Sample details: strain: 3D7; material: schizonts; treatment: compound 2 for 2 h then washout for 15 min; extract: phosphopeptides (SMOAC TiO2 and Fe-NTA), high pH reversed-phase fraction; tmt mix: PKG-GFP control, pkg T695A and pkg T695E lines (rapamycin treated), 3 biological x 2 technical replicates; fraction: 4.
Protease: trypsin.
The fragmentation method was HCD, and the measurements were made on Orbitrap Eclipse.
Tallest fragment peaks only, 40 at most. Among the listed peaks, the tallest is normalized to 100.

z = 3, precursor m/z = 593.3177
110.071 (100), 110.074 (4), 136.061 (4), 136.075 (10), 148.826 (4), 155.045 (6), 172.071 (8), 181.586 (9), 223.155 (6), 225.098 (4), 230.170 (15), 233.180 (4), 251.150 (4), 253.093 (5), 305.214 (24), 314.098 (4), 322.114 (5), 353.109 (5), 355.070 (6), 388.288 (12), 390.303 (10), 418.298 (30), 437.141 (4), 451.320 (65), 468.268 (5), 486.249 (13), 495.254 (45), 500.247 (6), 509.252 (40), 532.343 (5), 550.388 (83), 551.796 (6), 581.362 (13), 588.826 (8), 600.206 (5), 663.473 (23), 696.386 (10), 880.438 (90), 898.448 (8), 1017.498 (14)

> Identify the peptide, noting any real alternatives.
[+304.2071]-IYDS[+79.9663]DHIVK[+304.2071] (0.99)

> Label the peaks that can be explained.
110.071 (imm(H)), 880.438 (b5-H3PO4), 550.388 (y2), 451.320 (y1), 509.252 (b6-H3PO4 2+), 418.298 (b1), 305.214 (intact tag), 663.473 (y3), 1017.498 (b6-H3PO4), 581.362 (b2), 136.075 (imm(Y)), 696.386 (b3), 390.303 (a1), 223.155 (internal HI-CO), 253.093 (internal DH), 225.098 (internal DH-CO), 251.150 (internal HI)

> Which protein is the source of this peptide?
Uncharacterized protein (PF3D7_1223500, A0A144A125), residues 1455 to 1463.

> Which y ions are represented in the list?
y1, y2 and y3.

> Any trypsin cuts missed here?
Missed sites: 0.

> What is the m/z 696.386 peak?
At m/z 696.386: b3, corresponding to the first 3 residues (IYD), charge 1+.